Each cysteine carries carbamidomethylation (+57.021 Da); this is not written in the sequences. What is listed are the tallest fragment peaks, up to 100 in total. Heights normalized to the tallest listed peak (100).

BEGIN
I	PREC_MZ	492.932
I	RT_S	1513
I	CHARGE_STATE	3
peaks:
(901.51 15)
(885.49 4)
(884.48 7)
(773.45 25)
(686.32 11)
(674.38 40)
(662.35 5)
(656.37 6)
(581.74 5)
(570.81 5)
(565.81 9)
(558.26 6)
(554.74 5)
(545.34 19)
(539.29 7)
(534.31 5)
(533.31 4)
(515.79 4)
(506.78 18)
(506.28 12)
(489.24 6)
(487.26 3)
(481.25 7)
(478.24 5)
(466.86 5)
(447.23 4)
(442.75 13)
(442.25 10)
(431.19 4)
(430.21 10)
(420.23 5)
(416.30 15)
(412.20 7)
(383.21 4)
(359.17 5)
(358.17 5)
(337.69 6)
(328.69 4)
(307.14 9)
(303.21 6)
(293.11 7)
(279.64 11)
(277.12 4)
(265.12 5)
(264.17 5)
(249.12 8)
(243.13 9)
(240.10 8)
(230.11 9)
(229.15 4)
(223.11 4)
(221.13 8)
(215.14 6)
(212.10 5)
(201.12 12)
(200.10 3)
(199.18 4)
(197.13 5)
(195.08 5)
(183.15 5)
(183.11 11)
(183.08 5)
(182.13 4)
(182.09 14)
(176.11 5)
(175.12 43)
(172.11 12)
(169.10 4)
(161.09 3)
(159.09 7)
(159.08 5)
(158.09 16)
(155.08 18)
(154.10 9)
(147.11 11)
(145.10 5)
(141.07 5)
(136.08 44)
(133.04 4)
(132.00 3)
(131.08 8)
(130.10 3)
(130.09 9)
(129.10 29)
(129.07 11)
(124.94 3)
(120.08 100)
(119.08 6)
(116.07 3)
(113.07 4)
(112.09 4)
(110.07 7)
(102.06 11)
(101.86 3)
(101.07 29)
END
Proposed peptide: QAFTQQVEELKR
Certainty: very strong
Calculated monoisotopic mass: 1475.7732 Da | Cleavages seen: 9 of 11 | Stretches of unproven order: Q1-A2, T4-Q5
Ion assignments: a1 = 101.07, imm E = 102.06, imm R-NH3 = 112.09, imm F = 120.08, y1-NH3 = 158.09, a2 = 172.11, y1 = 175.12, b2-H2O = 182.09, b2-NH3 = 183.08, b2 = 200.10, int TQ-H2O = 212.10, int EL-CO = 215.14, int FT-CO = 221.13, int TQ = 230.11, int EL = 243.13, int FT = 249.12, y4-H2O^2+ = 264.17, y2 = 303.21, y5-H2O^2+ = 328.69, y5^2+ = 337.69, int TQQ = 358.17, y3 = 416.30, b4-H2O = 430.21, b4-NH3 = 431.19, y7-H2O^2+ = 442.25, y7-NH3^2+ = 442.75, p-NH3^3+ = 487.26, y8-H2O^2+ = 506.28, y8-NH3^2+ = 506.78, y4 = 545.34, b5-H2O = 558.26, y9^2+ = 565.81, y5-H2O = 656.37, y5 = 674.38, b6-H2O = 686.32, y6 = 773.45, y7-NH3 = 884.48, y7 = 901.51

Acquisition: The sample derives from Salmo salar. Conditions of this sample: material: blood serum. Digestion was done with trypsin. MS/MS on Q Exactive, fragmentation by HCD.